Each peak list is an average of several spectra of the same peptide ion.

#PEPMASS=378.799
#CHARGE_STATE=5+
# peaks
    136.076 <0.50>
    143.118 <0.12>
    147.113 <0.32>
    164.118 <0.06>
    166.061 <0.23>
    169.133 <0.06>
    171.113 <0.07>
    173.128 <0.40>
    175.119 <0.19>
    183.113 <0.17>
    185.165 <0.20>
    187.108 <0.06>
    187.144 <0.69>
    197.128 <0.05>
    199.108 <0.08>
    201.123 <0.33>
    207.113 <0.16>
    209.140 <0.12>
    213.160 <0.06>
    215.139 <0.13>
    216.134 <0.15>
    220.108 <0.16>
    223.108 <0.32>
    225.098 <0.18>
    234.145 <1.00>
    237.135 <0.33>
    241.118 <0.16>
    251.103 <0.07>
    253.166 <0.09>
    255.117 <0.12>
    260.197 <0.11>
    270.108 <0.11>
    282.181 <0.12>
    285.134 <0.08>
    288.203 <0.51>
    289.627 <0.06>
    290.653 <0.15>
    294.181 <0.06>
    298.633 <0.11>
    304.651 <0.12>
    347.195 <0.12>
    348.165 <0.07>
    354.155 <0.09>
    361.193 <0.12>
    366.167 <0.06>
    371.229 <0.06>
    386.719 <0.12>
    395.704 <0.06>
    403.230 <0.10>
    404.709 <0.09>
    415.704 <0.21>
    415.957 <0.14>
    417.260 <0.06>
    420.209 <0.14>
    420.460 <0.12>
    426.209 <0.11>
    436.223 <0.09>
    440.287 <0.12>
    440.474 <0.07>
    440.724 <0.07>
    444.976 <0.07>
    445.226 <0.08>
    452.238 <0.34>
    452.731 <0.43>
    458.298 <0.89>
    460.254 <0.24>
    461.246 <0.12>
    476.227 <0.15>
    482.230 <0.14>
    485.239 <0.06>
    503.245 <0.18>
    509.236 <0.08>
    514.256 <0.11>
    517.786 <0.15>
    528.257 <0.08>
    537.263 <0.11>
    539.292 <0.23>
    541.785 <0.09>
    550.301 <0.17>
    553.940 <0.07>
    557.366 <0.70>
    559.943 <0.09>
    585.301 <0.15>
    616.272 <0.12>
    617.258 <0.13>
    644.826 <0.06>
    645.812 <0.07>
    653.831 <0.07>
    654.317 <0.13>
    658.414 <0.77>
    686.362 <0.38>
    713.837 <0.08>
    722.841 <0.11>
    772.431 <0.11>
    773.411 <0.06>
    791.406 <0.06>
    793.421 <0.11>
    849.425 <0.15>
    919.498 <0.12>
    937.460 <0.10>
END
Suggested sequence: LVHSFHSYFLRPGDSK (prob. 99%)
Formula: C88H128N24O23
Calculated mass: 1888.9584 Da
Matched intensity: 24%
From protein: Acyl-CoA thioesterase 2 (tesB, P0AGG2)
Residues: 56-71
Taxon: Escherichia coli
Stretches of unproven order: L1-V2, S4-F5, L10-R11, P12-D14
Peak assignments:
136.076 Imm-Y
147.113 y1
185.165 a2
213.160 b2
216.134 y2-H2O
234.145 y2
270.108 int PGD
361.193 b6(2+)
386.719 y7(2+)
395.704 b7-H2O(2+)
404.709 b7(2+)
417.260 int FLR
426.209 int RPGD
436.223 y11(3+)
460.254 y8(2+)
503.245 y5
514.256 y13(3+)
541.785 y9(2+)
559.943 y14(3+)
585.301 y10(2+)
644.826 y11-H2O(2+)
653.831 y11(2+)
772.431 y7
919.498 y8

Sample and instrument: Organism of origin: Escherichia coli. Precursor fragmentation: HCD.